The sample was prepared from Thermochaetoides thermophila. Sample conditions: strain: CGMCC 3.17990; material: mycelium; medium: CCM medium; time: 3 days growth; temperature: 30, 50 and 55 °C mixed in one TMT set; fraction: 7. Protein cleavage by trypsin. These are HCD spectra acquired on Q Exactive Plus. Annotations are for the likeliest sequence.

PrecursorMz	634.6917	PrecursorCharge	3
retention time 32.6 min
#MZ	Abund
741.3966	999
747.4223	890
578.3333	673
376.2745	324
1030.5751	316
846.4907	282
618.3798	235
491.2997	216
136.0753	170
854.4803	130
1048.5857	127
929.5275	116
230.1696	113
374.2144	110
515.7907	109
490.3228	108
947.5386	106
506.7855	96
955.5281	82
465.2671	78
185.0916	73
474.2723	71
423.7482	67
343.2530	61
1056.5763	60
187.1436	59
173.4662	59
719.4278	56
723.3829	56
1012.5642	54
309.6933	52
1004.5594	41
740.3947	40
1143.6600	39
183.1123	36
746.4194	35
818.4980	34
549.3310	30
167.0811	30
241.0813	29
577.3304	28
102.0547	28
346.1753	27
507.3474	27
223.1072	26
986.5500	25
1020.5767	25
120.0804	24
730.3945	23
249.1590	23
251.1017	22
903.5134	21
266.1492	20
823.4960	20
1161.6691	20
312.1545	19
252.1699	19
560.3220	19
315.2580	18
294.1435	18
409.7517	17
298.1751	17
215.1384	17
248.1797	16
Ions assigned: 102.0547 [immonium E] | 120.0804 [immonium F] | 136.0753 [immonium Y] | 187.1436 [int. TI-CO] | 215.1384 [int. TI] | 223.1072 [int. YS-CO] | 230.1696 [whole tag] | 251.1017 [int. YS] | 315.2580 [a1] | 343.2530 [b1] | 376.2745 [y1] | 474.2723 [y2-NH3] | 490.3228 [b2] | 491.2997 [y2] | 560.3220 [y3-H2O] | 578.3333 [y3] | 618.3798 [b3] | 719.4278 [a4] | 723.3829 [y4-H2O] | 730.3945 [b4-NH3] | 741.3966 [y4] | 747.4223 [b4] | 818.4980 [a5] | 846.4907 [b5] | 854.4803 [y5] | 929.5275 [b6-H2O] | 947.5386 [b6] | 955.5281 [y6] | 1030.5751 [b7-H2O] | 1048.5857 [b7] | 1056.5763 [y7] | 1143.6600 [b8-H2O] | 1161.6691 [b8]
Best hit: [+229.1629]-IFQEVTTIYSDK[+229.1629]
Estimated confidence: 99%
Not ruled out: none in contention
Mass error: -1.0 ppm
Matched intensity: 81%
Source protein: 1,3-beta-glucanosyltransferase (CTHT_0015980, G0S249)
Location: 275-286
Measured neutral mass: 1901.053 Da
Residues whose order the peaks leave open: none